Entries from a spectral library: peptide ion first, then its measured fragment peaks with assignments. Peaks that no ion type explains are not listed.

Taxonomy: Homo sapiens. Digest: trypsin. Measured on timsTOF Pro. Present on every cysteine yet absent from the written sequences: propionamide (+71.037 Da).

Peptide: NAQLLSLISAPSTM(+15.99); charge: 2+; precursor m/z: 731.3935
<peaks>
	peak 267.102 / 11 "y2"
	peak 314.145 / 15 "b3"
	peak 336.122 / 7 "y3-H2O"
	peak 410.202 / 7 "b4-NH3"
	peak 427.235 / 14 "b4"
	peak 433.175 / 13 "y4-H2O"
	peak 451.186 / 100 "y4"
	peak 522.226 / 20 "y5"
	peak 523.280 / 7 "b5-NH3"
	peak 540.318 / 10 "b5"
	peak 609.255 / 12 "y6"
	peak 609.338 / 22 "b6-H2O"
	peak 627.345 / 12 "b6"
	peak 722.338 / 6 "y7"
	peak 722.422 / 15 "b7-H2O"
	peak 740.424 / 15 "b7"
	peak 853.512 / 9 "b8"
	peak 922.450 / 6 "y9"
</peaks>
Confidence: almost certain